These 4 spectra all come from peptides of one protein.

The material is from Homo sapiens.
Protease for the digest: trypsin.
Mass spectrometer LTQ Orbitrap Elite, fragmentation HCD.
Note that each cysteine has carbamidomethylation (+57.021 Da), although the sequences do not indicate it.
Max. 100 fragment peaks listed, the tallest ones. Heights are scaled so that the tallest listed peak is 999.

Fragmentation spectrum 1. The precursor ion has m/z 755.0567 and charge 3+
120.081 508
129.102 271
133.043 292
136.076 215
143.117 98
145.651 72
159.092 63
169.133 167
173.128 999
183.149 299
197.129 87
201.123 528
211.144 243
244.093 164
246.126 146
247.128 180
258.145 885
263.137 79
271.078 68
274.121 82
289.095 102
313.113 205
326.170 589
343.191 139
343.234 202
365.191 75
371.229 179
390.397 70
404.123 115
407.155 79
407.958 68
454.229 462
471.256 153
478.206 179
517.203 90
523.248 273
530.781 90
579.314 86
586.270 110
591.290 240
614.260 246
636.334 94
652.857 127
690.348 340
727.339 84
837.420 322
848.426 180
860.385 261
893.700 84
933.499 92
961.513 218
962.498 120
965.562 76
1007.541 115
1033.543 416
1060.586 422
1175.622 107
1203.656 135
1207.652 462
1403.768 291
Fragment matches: y2 247.128; y3 407.155; y7 860.385; b2 201.123; b3 258.145; b4 371.229; b8 848.426; b9 961.513; b10 1060.586; b11 1207.652; b12^2+ 652.857; b13 1403.768; y4-H2O 517.203; b6-H2O 579.314; a2 173.128; a4 343.234; internal PV-CO 169.133; internal LP-CO 183.149; internal PV 197.129; internal LP 211.144; internal EN 244.093; internal CI-CO 246.126; internal CI 274.121; internal QC 289.095; internal PID 326.170; internal NHI 365.191; internal DQC 404.123; internal LPEN 454.229; internal PENH 478.206; internal PENHI 591.290; internal PIDQC 614.260; imm(F) 120.081; imm(C(cam)) 133.043
Rank 1: SLGLPENHIVFPVPIDQCID (99%)

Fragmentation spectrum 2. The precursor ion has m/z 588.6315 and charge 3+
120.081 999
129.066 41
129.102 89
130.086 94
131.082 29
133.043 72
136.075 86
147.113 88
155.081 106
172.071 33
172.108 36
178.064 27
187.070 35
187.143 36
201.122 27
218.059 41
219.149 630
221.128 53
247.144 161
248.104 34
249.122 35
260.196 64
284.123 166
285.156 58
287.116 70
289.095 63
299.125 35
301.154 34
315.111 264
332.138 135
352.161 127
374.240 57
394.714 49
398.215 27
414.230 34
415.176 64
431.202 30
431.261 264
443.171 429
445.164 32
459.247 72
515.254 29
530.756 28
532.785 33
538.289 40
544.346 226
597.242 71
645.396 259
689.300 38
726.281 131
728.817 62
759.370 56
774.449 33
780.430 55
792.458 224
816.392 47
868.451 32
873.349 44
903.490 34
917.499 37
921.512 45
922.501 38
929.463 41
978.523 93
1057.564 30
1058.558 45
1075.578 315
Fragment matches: y1 147.113; y2 260.196; y3 374.240; y4 431.261; y5 544.346; y6 645.396; y7 792.458; y8 921.512; y9 978.523; y10 1075.578; y10^2+ 538.289; y14^2+ 759.370; b2 247.144; b6 689.300; y1-H2O 129.102; y1-NH3 130.086; y4-NH3 414.230; y7-H2O 774.449; y8-H2O 903.490; y10-H2O 1057.564; y10-NH3 1058.558; a2 219.149; internal PG 155.081; internal GN 172.071; internal GE 187.070; internal GC 218.059; internal FT-CO 221.128; internal FT 249.122; internal PGE 284.123; internal LGN 285.156; internal CQ 289.095; internal PGC 315.111; internal PGCQ 443.171; internal PGCQPG 597.242; imm(F) 120.081; imm(C(cam)) 133.043
Rank 1: FVPGCQPGEFTLGNIK (99%)

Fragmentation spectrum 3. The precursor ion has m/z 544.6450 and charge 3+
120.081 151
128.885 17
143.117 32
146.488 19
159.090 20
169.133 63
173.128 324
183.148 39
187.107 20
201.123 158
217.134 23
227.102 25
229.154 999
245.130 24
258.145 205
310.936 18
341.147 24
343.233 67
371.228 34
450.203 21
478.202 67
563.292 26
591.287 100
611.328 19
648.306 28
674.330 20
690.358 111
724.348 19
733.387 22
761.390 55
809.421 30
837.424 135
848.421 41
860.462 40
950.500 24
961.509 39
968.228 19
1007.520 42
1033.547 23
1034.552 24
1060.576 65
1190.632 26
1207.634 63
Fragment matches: y2 229.154; b2 201.123; b3 258.145; b4 371.228; b8 848.421; b9 961.509; b10 1060.576; b11 1207.634; a2 173.128; a4 343.233; internal FP-CO 217.134; internal PE 227.102; internal FP 245.130; internal PEN 341.147; internal PENH 478.202; internal PENHI 591.287; internal PENHIV 690.358; imm(F) 120.081
Rank 1: SLGLPENHIVFPVPI (99%)

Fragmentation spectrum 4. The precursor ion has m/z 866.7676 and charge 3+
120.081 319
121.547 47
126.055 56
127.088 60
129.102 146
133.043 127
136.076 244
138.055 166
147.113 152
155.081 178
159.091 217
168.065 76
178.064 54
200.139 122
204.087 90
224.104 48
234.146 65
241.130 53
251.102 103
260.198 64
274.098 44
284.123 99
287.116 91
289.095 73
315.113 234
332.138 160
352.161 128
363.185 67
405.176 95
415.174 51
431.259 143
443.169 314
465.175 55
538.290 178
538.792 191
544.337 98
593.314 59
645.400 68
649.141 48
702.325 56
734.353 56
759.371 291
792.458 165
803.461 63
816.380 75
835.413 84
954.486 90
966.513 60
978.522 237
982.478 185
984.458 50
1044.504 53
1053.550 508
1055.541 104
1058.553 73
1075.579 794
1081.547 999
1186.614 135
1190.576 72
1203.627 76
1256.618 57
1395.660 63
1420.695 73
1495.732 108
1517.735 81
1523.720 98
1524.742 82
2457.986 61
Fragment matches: y1 147.113; y2 260.198; y4 431.259; y5 544.337; y6 645.400; y7 792.458; y9 978.522; y10 1075.579; y10^2+ 538.290; y11 1203.627; y13 1420.695; y14 1517.735; y14^2+ 759.371; b3 465.175; b5 734.353; b6 835.413; b7 982.478; b8 1081.547; b11 1395.660; b12 1523.720; y1-H2O 129.102; y10-NH3 1058.553; y11-NH3 1186.614; y11-H2O^2+ 593.314; y13-NH3^2+ 702.325; a2 251.102; a7 954.486; a8 1053.550; internal PG-CO 127.088; internal PG 155.081; internal PGE 284.123; internal CQ 289.095; internal PGC 315.113; internal PGCQ 443.169; imm(F) 120.081; imm(C(cam)) 133.043; imm(Y) 136.076; imm(W) 159.091; y10^2+ isotope 538.792
Rank 1: DYWIRTFVPGCQPGEFTLGNIK (99%)

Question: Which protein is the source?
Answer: Neutrophil gelatinase-associated lipocalin (LCN2, P80188).

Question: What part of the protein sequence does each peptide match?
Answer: DYWIRTFVPGCQPGEFTLGNIK (97-118), FVPGCQPGEFTLGNIK (103-118), SLGLPENHIVFPVPI (178-192), SLGLPENHIVFPVPIDQCID (178-197).

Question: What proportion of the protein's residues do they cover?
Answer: 42 out of 198 residues (21%).